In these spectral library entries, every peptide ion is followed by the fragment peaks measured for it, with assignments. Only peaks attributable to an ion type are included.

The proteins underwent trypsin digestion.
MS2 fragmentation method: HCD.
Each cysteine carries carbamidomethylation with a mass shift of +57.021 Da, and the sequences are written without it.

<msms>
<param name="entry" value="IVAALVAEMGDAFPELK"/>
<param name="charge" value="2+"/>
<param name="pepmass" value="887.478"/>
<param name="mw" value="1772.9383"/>
<peak_list>
<Peak moz="147.113" abundance="9" ann="y1"/>
<Peak moz="185.128" abundance="5" ann="internal AL"/>
<Peak moz="185.165" abundance="19" ann="a2"/>
<Peak moz="213.160" abundance="22" ann="b2"/>
<Peak moz="227.102" abundance="20" ann="internal PE"/>
<Peak moz="242.150" abundance="24" ann="internal VAA"/>
<Peak moz="256.165" abundance="17" ann="internal AAL"/>
<Peak moz="260.197" abundance="16" ann="y2"/>
<Peak moz="284.197" abundance="35" ann="b3"/>
<Peak moz="327.239" abundance="20" ann="a4"/>
<Peak moz="340.186" abundance="14" ann="internal PEL"/>
<Peak moz="355.234" abundance="56" ann="b4"/>
<Peak moz="389.240" abundance="7" ann="y3"/>
<Peak moz="440.323" abundance="9" ann="a5"/>
<Peak moz="468.318" abundance="27" ann="b5"/>
<Peak moz="486.292" abundance="100" ann="y4"/>
<Peak moz="567.386" abundance="11" ann="b6"/>
<Peak moz="616.338" abundance="38" ann="y5-17"/>
<Peak moz="633.361" abundance="19" ann="y5"/>
<Peak moz="704.397" abundance="12" ann="y6"/>
<Peak moz="819.424" abundance="8" ann="y7"/>
<Peak moz="876.445" abundance="37" ann="y8"/>
<Peak moz="1007.486" abundance="30" ann="y9"/>
<Peak moz="1136.528" abundance="32" ann="y10"/>
<Peak moz="1207.565" abundance="73" ann="y11"/>
<Peak moz="1306.633" abundance="48" ann="y12"/>
<Peak moz="1419.717" abundance="17" ann="y13"/>
<Peak moz="1490.753" abundance="7" ann="y14"/>
<Peak moz="1561.789" abundance="11" ann="y15"/>
</peak_list>
</msms>
Confidence: 0.99

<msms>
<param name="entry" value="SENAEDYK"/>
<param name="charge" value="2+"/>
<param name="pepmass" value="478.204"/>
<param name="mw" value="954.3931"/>
<peak_list>
<Peak moz="102.055" abundance="7" ann="E immonium"/>
<Peak moz="129.102" abundance="43" ann="y1-18"/>
<Peak moz="130.086" abundance="9" ann="y1-17"/>
<Peak moz="136.076" abundance="13" ann="Y immonium"/>
<Peak moz="147.113" abundance="31" ann="y1"/>
<Peak moz="189.087" abundance="100" ann="a2"/>
<Peak moz="199.071" abundance="5" ann="b2-18"/>
<Peak moz="217.082" abundance="49" ann="b2"/>
<Peak moz="292.165" abundance="4" ann="y2-18"/>
<Peak moz="310.176" abundance="60" ann="y2"/>
<Peak moz="315.130" abundance="4" ann="internal ENA"/>
<Peak moz="316.114" abundance="9" ann="internal AED"/>
<Peak moz="331.124" abundance="7" ann="b3"/>
<Peak moz="402.161" abundance="4" ann="b4"/>
<Peak moz="425.203" abundance="24" ann="y3"/>
<Peak moz="430.157" abundance="19" ann="internal NAED"/>
<Peak moz="536.235" abundance="7" ann="y4-18"/>
<Peak moz="554.245" abundance="13" ann="y4"/>
<Peak moz="625.282" abundance="30" ann="y5"/>
<Peak moz="722.298" abundance="22" ann="y6-17"/>
<Peak moz="739.325" abundance="87" ann="y6"/>
<Peak moz="850.357" abundance="5" ann="y7-18"/>
<Peak moz="868.368" abundance="5" ann="y7"/>
</peak_list>
</msms>
Confidence: 0.99

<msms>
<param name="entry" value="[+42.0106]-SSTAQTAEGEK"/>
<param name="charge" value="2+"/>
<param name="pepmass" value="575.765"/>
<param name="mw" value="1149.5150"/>
<peak_list>
<Peak moz="129.102" abundance="10" ann="y1-18"/>
<Peak moz="130.050" abundance="8" ann="b1"/>
<Peak moz="130.086" abundance="6" ann="y1-17"/>
<Peak moz="145.097" abundance="5" ann="internal TA-28"/>
<Peak moz="147.113" abundance="16" ann="y1"/>
<Peak moz="173.092" abundance="8" ann="internal TA"/>
<Peak moz="189.087" abundance="9" ann="a2"/>
<Peak moz="199.071" abundance="14" ann="b2-18"/>
<Peak moz="200.103" abundance="5" ann="internal AQ"/>
<Peak moz="212.103" abundance="3" ann="internal QT-18"/>
<Peak moz="230.113" abundance="3" ann="internal QT"/>
<Peak moz="258.108" abundance="3" ann="internal AEG"/>
<Peak moz="258.145" abundance="4" ann="y2-18"/>
<Peak moz="276.155" abundance="3" ann="y2"/>
<Peak moz="283.140" abundance="3" ann="internal TAQ-18"/>
<Peak moz="290.134" abundance="2" ann="a3"/>
<Peak moz="300.119" abundance="64" ann="b3-18"/>
<Peak moz="301.150" abundance="4" ann="internal TAQ"/>
<Peak moz="318.129" abundance="11" ann="b3"/>
<Peak moz="333.176" abundance="35" ann="y3"/>
<Peak moz="371.156" abundance="37" ann="b4-18"/>
<Peak moz="372.679" abundance="7" ann="y7-18(2+)"/>
<Peak moz="381.685" abundance="4" ann="y7(2+)"/>
<Peak moz="388.182" abundance="2" ann="internal STAQ"/>
<Peak moz="389.166" abundance="8" ann="b4"/>
<Peak moz="408.198" abundance="3" ann="y8-18(2+)"/>
<Peak moz="444.208" abundance="7" ann="y4-18"/>
<Peak moz="458.722" abundance="3" ann="y9-18(2+)"/>
<Peak moz="462.219" abundance="21" ann="y4"/>
<Peak moz="502.237" abundance="7" ann="y10-18(2+)"/>
<Peak moz="533.256" abundance="34" ann="y5"/>
<Peak moz="600.262" abundance="3" ann="b6-18"/>
<Peak moz="616.294" abundance="5" ann="y6-18"/>
<Peak moz="618.271" abundance="3" ann="b6"/>
<Peak moz="634.303" abundance="76" ann="y6"/>
<Peak moz="671.298" abundance="3" ann="b7-18"/>
<Peak moz="744.351" abundance="20" ann="y7-18"/>
<Peak moz="745.336" abundance="43" ann="y7-17"/>
<Peak moz="762.361" abundance="85" ann="y7"/>
<Peak moz="815.387" abundance="12" ann="y8-18"/>
<Peak moz="816.377" abundance="6" ann="y8-17"/>
<Peak moz="833.398" abundance="100" ann="y8"/>
<Peak moz="916.434" abundance="2" ann="y9-18"/>
<Peak moz="934.445" abundance="21" ann="y9"/>
<Peak moz="1003.460" abundance="2" ann="y10-18"/>
<Peak moz="1021.478" abundance="6" ann="y10"/>
</peak_list>
</msms>
Confidence: 0.99

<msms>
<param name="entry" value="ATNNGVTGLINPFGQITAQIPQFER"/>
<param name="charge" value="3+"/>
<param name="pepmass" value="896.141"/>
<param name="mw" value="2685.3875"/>
<peak_list>
<Peak moz="175.118" abundance="7" ann="y1"/>
<Peak moz="199.180" abundance="5" ann="internal LI-28"/>
<Peak moz="201.123" abundance="3" ann="internal VT"/>
<Peak moz="211.143" abundance="4" ann="internal IP"/>
<Peak moz="217.133" abundance="7" ann="internal PF-28"/>
<Peak moz="226.118" abundance="4" ann="y3(2+)"/>
<Peak moz="227.175" abundance="3" ann="internal LI"/>
<Peak moz="228.134" abundance="4" ann="internal IN"/>
<Peak moz="242.149" abundance="3" ann="internal QI"/>
<Peak moz="245.128" abundance="4" ann="internal PF"/>
<Peak moz="284.196" abundance="7" ann="internal GLI"/>
<Peak moz="301.150" abundance="4" ann="internal TAQ"/>
<Peak moz="304.161" abundance="5" ann="y2"/>
<Peak moz="338.674" abundance="8" ann="y5(2+)"/>
<Peak moz="430.208" abundance="14" ann="internal PFGQ"/>
<Peak moz="451.230" abundance="4" ann="y3"/>
<Peak moz="529.273" abundance="3" ann="a6"/>
<Peak moz="539.255" abundance="4" ann="b6-18"/>
<Peak moz="540.241" abundance="9" ann="b6-17"/>
<Peak moz="543.291" abundance="5" ann="internal PFGQI"/>
<Peak moz="557.267" abundance="6" ann="b6"/>
<Peak moz="640.304" abundance="4" ann="b7-18"/>
<Peak moz="641.290" abundance="3" ann="b7-17"/>
<Peak moz="658.315" abundance="3" ann="b7"/>
<Peak moz="659.314" abundance="5" ann="y5-17"/>
<Peak moz="676.340" abundance="100" ann="y5"/>
<Peak moz="789.424" abundance="25" ann="y6"/>
<Peak moz="800.426" abundance="3" ann="a9"/>
<Peak moz="810.411" abundance="7" ann="b9-18"/>
<Peak moz="811.396" abundance="7" ann="b9-17"/>
<Peak moz="816.430" abundance="6" ann="y14(2+)"/>
<Peak moz="828.421" abundance="9" ann="b9"/>
<Peak moz="873.453" abundance="3" ann="y15(2+)"/>
<Peak moz="900.458" abundance="5" ann="y7-17"/>
<Peak moz="917.483" abundance="25" ann="y7"/>
<Peak moz="923.493" abundance="4" ann="b10-18"/>
<Peak moz="924.483" abundance="7" ann="b10-17"/>
<Peak moz="941.504" abundance="10" ann="b10"/>
<Peak moz="988.520" abundance="31" ann="y8"/>
<Peak moz="1037.533" abundance="3" ann="b11-18"/>
<Peak moz="1038.521" abundance="5" ann="b11-17"/>
<Peak moz="1055.547" abundance="17" ann="b11"/>
<Peak moz="1072.547" abundance="4" ann="y9-17"/>
<Peak moz="1089.567" abundance="74" ann="y9"/>
<Peak moz="1202.651" abundance="20" ann="y10"/>
<Peak moz="1330.710" abundance="5" ann="y11"/>
<Peak moz="1370.703" abundance="3" ann="y12-17"/>
<Peak moz="1387.730" abundance="17" ann="y12"/>
<Peak moz="1484.747" abundance="4" ann="b15"/>
<Peak moz="1534.796" abundance="3" ann="y13"/>
<Peak moz="1631.847" abundance="4" ann="y14"/>
</peak_list>
</msms>
Confidence: 0.99

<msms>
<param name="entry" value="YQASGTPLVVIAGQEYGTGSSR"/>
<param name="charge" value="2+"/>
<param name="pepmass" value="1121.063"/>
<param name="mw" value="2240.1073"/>
<peak_list>
<Peak moz="175.119" abundance="1" ann="y1"/>
<Peak moz="183.149" abundance="2" ann="internal PL-28"/>
<Peak moz="200.103" abundance="2" ann="internal QA"/>
<Peak moz="211.144" abundance="4" ann="internal PL"/>
<Peak moz="228.098" abundance="1" ann="internal SGT-18"/>
<Peak moz="246.108" abundance="1" ann="internal SGT"/>
<Peak moz="262.151" abundance="1" ann="y2"/>
<Peak moz="275.102" abundance="3" ann="b2-17"/>
<Peak moz="292.129" abundance="23" ann="b2"/>
<Peak moz="310.212" abundance="7" ann="internal PLV"/>
<Peak moz="317.145" abundance="3" ann="internal ASGT"/>
<Peak moz="349.183" abundance="2" ann="y3"/>
<Peak moz="363.166" abundance="10" ann="b3"/>
<Peak moz="406.204" abundance="5" ann="y4"/>
<Peak moz="409.281" abundance="6" ann="internal PLVV"/>
<Peak moz="432.188" abundance="2" ann="b4-18"/>
<Peak moz="433.171" abundance="1" ann="b4-17"/>
<Peak moz="450.198" abundance="3" ann="b4"/>
<Peak moz="479.225" abundance="1" ann="a5"/>
<Peak moz="507.220" abundance="2" ann="b5"/>
<Peak moz="507.252" abundance="3" ann="y5"/>
<Peak moz="522.365" abundance="3" ann="internal PLVVI"/>
<Peak moz="564.273" abundance="9" ann="y6"/>
<Peak moz="580.272" abundance="3" ann="a6"/>
<Peak moz="590.256" abundance="12" ann="b6-18"/>
<Peak moz="593.402" abundance="3" ann="internal PLVVIA"/>
<Peak moz="608.267" abundance="10" ann="b6"/>
<Peak moz="687.309" abundance="1" ann="b7-18"/>
<Peak moz="727.336" abundance="10" ann="y7"/>
<Peak moz="800.393" abundance="4" ann="b8-18"/>
<Peak moz="817.431" abundance="2" ann="y16(2+)"/>
<Peak moz="818.404" abundance="3" ann="b8"/>
<Peak moz="856.379" abundance="8" ann="y8"/>
<Peak moz="899.461" abundance="6" ann="b9-18"/>
<Peak moz="917.472" abundance="6" ann="b9"/>
<Peak moz="984.437" abundance="6" ann="y9"/>
<Peak moz="998.530" abundance="3" ann="b10-18"/>
<Peak moz="1016.540" abundance="4" ann="b10"/>
<Peak moz="1024.436" abundance="1" ann="y10-17"/>
<Peak moz="1041.458" abundance="45" ann="y10"/>
<Peak moz="1095.472" abundance="2" ann="y11-17"/>
<Peak moz="1111.613" abundance="2" ann="b11-18"/>
<Peak moz="1112.053" abundance="2" ann="precursor-18(2+)"/>
<Peak moz="1112.495" abundance="50" ann="y11"/>
<Peak moz="1129.623" abundance="1" ann="b11"/>
<Peak moz="1182.649" abundance="1" ann="b12-18"/>
<Peak moz="1207.568" abundance="1" ann="y12-18"/>
<Peak moz="1208.561" abundance="2" ann="y12-17"/>
<Peak moz="1225.579" abundance="52" ann="y12"/>
<Peak moz="1307.629" abundance="1" ann="y13-17"/>
<Peak moz="1324.647" abundance="63" ann="y13"/>
<Peak moz="1423.715" abundance="22" ann="y14"/>
<Peak moz="1536.798" abundance="6" ann="y15"/>
<Peak moz="1615.843" abundance="2" ann="y16-18"/>
<Peak moz="1616.834" abundance="2" ann="y16-17"/>
<Peak moz="1633.851" abundance="100" ann="y16"/>
<Peak moz="1773.911" abundance="1" ann="y18-18"/>
<Peak moz="1791.919" abundance="9" ann="y18"/>
<Peak moz="1878.951" abundance="7" ann="y19"/>
<Peak moz="1949.988" abundance="8" ann="y20"/>
</peak_list>
</msms>
Confidence: 0.99

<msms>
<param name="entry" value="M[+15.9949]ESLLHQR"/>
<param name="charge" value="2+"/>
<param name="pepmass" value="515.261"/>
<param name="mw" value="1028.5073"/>
<peak_list>
<Peak moz="102.055" abundance="7" ann="E immonium"/>
<Peak moz="104.053" abundance="7" ann="M immonium"/>
<Peak moz="175.118" abundance="39" ann="y1"/>
<Peak moz="249.090" abundance="24" ann="a2"/>
<Peak moz="277.084" abundance="26" ann="b2"/>
<Peak moz="303.177" abundance="31" ann="y2"/>
<Peak moz="364.116" abundance="17" ann="b3"/>
<Peak moz="368.217" abundance="12" ann="y6-18(2+)"/>
<Peak moz="377.221" abundance="21" ann="y6(2+)"/>
<Peak moz="423.208" abundance="11" ann="y3-17"/>
<Peak moz="440.235" abundance="73" ann="y3"/>
<Peak moz="459.189" abundance="17" ann="b4-18"/>
<Peak moz="483.260" abundance="54" ann="precursor-64(2+)"/>
<Peak moz="506.252" abundance="14" ann="precursor-18(2+)"/>
<Peak moz="553.319" abundance="81" ann="y4"/>
<Peak moz="666.402" abundance="57" ann="y5"/>
<Peak moz="753.433" abundance="100" ann="y6"/>
<Peak moz="882.475" abundance="14" ann="y7"/>
</peak_list>
</msms>
Confidence: 0.99